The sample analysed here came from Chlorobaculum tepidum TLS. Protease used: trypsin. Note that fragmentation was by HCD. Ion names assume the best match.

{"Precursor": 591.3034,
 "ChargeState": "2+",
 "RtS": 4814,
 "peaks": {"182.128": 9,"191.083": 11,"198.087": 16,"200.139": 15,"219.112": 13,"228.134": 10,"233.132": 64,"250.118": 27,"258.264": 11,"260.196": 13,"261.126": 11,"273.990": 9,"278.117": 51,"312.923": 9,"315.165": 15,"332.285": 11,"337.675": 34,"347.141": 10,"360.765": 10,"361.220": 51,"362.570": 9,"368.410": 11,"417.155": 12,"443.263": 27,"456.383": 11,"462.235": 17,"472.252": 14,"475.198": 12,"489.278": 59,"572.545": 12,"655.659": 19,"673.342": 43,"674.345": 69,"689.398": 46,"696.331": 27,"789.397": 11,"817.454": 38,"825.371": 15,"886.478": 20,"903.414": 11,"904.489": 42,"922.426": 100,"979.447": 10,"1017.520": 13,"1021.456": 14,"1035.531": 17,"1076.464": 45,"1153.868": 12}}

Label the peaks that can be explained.
278.117 → y2 +MQ
200.139 → b2 +KA
443.263 → b5 +TAA
689.398 → b7 +FV
817.454 → b8 +Q
904.489 → b9 +S
1035.531 → b10 +M
347.141 → y3-H2O
475.198 → y4-H2O
182.128 → b2-H2O
886.478 → b9-H2O
1017.520 → b10-H2O
315.165 → internal VQS
462.235 → internal FVQS

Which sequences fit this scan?
1. KATAAFVQSMQ (high, 99%)

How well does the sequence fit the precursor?
The error is +1.0 ppm relative to the theoretical m/z of 591.3028.

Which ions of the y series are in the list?
y2.

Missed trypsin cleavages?
Missed cleavages: 1; C-terminal to K1.

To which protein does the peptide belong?
Adhesion protein, putative (CT2106, Q8KAQ0), residues 334 to 344.